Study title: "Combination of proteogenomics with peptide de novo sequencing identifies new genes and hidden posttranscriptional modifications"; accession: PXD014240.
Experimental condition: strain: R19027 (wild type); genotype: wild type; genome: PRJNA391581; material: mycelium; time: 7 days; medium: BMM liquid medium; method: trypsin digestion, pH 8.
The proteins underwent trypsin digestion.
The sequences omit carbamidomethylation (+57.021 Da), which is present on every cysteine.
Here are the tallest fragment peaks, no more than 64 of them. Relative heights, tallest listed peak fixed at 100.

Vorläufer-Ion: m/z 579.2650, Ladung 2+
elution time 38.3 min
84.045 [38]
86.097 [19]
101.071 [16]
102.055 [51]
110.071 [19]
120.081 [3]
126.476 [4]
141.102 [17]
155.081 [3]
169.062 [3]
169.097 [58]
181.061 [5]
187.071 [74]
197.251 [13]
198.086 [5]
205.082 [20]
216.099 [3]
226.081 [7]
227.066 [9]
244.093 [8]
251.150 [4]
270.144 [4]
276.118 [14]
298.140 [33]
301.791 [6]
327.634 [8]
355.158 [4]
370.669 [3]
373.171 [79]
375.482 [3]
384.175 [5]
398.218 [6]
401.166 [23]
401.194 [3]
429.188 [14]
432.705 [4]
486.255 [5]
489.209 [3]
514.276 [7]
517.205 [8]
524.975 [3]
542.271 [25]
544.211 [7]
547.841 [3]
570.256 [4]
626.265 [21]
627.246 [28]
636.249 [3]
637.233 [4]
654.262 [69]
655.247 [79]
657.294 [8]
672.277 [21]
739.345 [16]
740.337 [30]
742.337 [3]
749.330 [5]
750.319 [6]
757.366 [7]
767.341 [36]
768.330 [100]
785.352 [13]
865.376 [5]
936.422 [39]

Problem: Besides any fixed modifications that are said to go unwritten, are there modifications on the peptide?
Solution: No, none.

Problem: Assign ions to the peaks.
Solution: 84.05 is immonium E-H2O; 86.10 is immonium L/I; 101.07 is a1; 102.06 is immonium E; 110.07 is immonium H; 120.08 is immonium F; 141.10 is int PA-CO; 169.10 is int PA; 187.07 is y2-H2O; 205.08 is y2; 216.10 is a2; 226.08 is b2-H2O; 227.07 is b2-NH3; 244.09 is b2; 251.15 is int HI; 276.12 is y3; 298.14 is int PAE; 327.63 is b6-H2O++; 355.16 is y4-H2O; 373.17 is y4; 384.18 is b7-H2O++; 398.22 is int FHI; 429.19 is int GSFH; 432.71 is b8-H2O++; 486.26 is y5; 517.21 is b5-H2O; 570.26 is precursor-H2O++; 654.26 is b6-H2O; 655.25 is b6-NH3; 672.28 is b6; 757.37 is a7; 767.34 is b7-H2O; 768.33 is b7-NH3; 785.35 is b7; 865.38 is b8-NH3; 936.42 is b9-NH3

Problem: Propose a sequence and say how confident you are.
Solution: QDGSFHIPAEG
Reliability: 99%
Other possibilities: none

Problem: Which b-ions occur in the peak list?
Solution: b2, b6 and b7.